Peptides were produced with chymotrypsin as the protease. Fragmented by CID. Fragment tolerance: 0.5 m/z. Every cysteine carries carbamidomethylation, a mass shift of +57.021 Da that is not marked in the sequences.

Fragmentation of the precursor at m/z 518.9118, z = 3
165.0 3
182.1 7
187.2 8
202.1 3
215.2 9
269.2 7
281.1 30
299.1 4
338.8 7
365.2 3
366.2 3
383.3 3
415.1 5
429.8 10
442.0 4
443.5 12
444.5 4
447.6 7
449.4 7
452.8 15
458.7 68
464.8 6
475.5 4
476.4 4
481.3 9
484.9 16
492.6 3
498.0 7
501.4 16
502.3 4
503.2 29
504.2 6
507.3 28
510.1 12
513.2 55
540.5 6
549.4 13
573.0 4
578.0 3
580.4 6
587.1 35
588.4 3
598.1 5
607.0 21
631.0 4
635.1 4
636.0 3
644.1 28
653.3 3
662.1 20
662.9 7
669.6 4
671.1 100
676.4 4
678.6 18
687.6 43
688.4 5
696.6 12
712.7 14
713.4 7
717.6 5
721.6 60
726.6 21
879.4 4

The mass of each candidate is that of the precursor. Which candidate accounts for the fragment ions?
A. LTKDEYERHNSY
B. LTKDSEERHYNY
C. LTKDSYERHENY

Choose A, LTKDEYERHNSY. Per candidate, the matched b and y ions number 16 for A, 9 for B and 8 for C.

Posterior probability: 99%
Annotation: 182.1 [y1+], 269.2 [y2+], 383.3 [y3+], 676.4 [y5+], 484.9 [y7++], 549.4 [y8++], 607.0 [y9++], 671.1 [y10++], 721.6 [y11++], 481.3 [y11+++], 215.2 [b2+], 879.4 [b7+], 587.1 [b9++], 644.1 [b10++], 429.8 [b10+++], 687.6 [b11++], 458.7 [b11+++], 365.2 [y3-H2O+], 503.2 [y4-NH3+], 678.6 [b11-H2O++], 187.2 [a2+], 513.2 [parent-H2O+++], 504.2 [y4-NH3+ M+1]